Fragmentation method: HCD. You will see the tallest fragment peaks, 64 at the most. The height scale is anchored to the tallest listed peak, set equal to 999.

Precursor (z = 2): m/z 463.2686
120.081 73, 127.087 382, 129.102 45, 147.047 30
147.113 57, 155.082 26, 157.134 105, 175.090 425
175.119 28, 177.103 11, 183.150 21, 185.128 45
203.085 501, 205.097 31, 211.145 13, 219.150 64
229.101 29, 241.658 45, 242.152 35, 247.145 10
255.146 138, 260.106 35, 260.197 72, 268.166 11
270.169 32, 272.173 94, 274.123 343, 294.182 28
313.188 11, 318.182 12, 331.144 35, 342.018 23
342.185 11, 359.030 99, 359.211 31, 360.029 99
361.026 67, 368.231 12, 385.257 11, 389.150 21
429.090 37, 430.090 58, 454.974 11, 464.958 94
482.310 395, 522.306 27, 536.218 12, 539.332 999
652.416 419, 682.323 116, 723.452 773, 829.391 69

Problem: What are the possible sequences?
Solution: AMALGPLPR
Est. probability: 99%

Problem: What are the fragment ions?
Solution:
175.119: y1
272.173: y2
385.257: y3
482.310: y4
241.658: y4++
539.332: y5
270.169: y5++
652.416: y6
723.452: y7
203.085: b2
274.123: b3
255.146: y2-NH3
368.231: y3-NH3
522.306: y5-NH3
175.090: a2
127.087: internal-GP-CO
155.082: internal-GP
157.134: internal-AL-CO
183.150: internal-PL-CO
185.128: internal-AL
211.145: internal-PL
242.152: internal-ALG
268.166: internal-LGP